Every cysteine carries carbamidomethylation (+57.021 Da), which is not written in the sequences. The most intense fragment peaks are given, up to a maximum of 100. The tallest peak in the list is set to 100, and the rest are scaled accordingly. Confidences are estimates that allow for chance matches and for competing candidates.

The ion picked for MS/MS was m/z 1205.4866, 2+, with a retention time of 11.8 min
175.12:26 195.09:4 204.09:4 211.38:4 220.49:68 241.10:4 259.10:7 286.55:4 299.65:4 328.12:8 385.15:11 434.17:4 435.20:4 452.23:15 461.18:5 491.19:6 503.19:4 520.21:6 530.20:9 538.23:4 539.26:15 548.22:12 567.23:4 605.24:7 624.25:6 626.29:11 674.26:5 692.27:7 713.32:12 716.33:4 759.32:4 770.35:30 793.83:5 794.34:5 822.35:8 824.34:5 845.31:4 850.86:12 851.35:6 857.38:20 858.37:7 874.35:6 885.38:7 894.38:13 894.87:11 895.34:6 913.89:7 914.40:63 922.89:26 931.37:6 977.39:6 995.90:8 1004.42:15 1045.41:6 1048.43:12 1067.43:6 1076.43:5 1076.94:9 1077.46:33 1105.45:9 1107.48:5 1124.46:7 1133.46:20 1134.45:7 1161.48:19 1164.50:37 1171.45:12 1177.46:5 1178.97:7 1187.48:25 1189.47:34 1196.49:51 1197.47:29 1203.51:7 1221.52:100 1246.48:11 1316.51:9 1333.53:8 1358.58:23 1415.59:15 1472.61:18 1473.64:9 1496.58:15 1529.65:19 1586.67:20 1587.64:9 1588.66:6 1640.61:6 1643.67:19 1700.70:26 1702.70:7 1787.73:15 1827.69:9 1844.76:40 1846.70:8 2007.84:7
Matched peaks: 1221.52 (y13), 914.40 (y10), 1196.49 (precursor-H2O²⁺), 1844.76 (y22), 1164.50 (y12), 1189.47 (b16), 1077.46 (y11), 770.35 (y8), 922.89 (y22²⁺), 1700.70 (y20), 175.12 (y1), 1358.58 (y14), 1133.46 (y27²⁺), 857.38 (y9), 1586.67 (y18), 1529.65 (y17), 1643.67 (y19), 1472.61 (y16), 1496.58 (b19), 1415.59 (y15), 539.26 (y5), 452.23 (y4), 1004.42 (y23²⁺), 1787.73 (y21), 894.38 (y21²⁺), 850.86 (y20²⁺), 548.22 (b7-H2O), 1171.45 (b16-H2O), 713.32 (y7), 626.29 (y6), 385.15 (b6-H2O), 1246.48 (b17), 1076.94 (y25²⁺ iso1), 995.90 (y23-NH3²⁺), 1333.53 (b18), 822.35 (y19²⁺), 605.24 (b8-H2O), 1203.51 (y13-H2O), 1124.46 (y27-H2O²⁺), 913.89 (y22-H2O²⁺), 692.27 (b9-H2O), 259.10 (b4), 885.38 (y21-H2O²⁺), 2007.84 (y23), 1640.61 (b21), 977.39 (b14-H2O), 1067.43 (y25-H2O²⁺), 1076.43 (y25²⁺), 794.34 (y18²⁺ iso1), 793.83 (y18²⁺), 435.20 (y4-NH3), 195.09 (internal GH), 241.10 (b4-H2O)
First choice: GSGGGSYGSGGGGGGHGSYGSGSSSGGYR
How sure: 99%
Modifications: none
Share of listed intensity explained: 71%
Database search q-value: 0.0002
Protein: Keratin, type II cytoskeletal 1 (KRT1, P04264)
Residues: 560-588
Observed mass: 2408.959 Da
Stretches of unproven order: G1-S2, G5-S6, G26-Y28

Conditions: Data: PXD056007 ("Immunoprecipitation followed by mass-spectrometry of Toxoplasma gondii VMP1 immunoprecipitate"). Organism(s): Toxoplasma gondii RH. The study identifies interaction partners of the Toxoplasma gondii protein VMP1. Anti-HA immunoprecipitates from parasites expressing auxin-degradable, HA-tagged VMP1 (not treated with auxin) were compared with immunoprecipitates from the untagged parental line, in three experiments each. Conditions of this sample: strain: RH TIR1; material: tachyzoites grown in human foreskin fibroblasts; genotype: parental (RHTIR1); treatment: no auxin (IAA); time: 48 h post-infection; extract: anti-HA immunoprecipitate. Protease for the digest: trypsin. Spectra were recorded on Q Exactive HF using HCD fragmentation.